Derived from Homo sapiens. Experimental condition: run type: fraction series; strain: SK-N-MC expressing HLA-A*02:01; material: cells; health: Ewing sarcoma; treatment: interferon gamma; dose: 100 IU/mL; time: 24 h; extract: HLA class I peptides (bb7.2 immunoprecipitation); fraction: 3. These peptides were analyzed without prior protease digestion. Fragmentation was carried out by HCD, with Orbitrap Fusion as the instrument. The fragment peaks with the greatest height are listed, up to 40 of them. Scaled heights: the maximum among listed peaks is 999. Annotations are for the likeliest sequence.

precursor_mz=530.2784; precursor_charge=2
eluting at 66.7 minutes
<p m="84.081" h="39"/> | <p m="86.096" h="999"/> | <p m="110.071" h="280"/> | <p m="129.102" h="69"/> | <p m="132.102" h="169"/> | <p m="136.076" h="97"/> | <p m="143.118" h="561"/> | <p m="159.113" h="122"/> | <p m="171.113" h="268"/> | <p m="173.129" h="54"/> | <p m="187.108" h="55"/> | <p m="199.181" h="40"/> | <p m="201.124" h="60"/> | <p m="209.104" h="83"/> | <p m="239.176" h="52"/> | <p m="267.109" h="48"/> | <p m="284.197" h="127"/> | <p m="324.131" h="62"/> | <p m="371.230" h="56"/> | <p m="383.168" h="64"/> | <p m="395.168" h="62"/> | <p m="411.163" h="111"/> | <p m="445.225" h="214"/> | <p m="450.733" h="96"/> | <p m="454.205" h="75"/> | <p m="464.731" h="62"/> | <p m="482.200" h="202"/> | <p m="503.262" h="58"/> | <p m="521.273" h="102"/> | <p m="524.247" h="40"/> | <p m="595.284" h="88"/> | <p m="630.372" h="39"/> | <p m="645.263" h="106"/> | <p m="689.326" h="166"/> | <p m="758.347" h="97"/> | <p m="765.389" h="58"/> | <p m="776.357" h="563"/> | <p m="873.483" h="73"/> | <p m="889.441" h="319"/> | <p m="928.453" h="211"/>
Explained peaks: {"86.096": "Imm-L/I", "110.071": "Imm-H", "132.102": "y1", "136.076": "Imm-Y", "143.118": "a2", "171.113": "b2", "173.129": "internal LS-28", "201.124": "internal LS", "209.104": "internal HA", "267.109": "internal EH", "284.197": "b3", "324.131": "internal GEH", "371.230": "b4", "395.168": "internal GEHA", "411.163": "internal SGEH", "445.225": "y8^2", "464.731": "b9^2", "503.262": "y4", "521.273": "parent-18^2", "689.326": "y6", "758.347": "y7-18", "765.389": "b8", "776.357": "y7", "889.441": "y8", "928.453": "b9"}
Assignment: GLLSGEHAYL [almost certain, 99%]
Formula: C48H74N12O15; Monoisotopic mass: 1058.5397 Da; Mass error: +2.4 ppm; Explained intensity: 81%; Backbone bonds with an ion: 6 of 9; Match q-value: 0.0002; Source protein: Voltage-dependent T-type calcium channel subunit alpha-1H (CACNA1H, O95180); Protein's organism: Homo sapiens; Order not fixed by the main ion series: G1-L2, G5-E6, H7-A8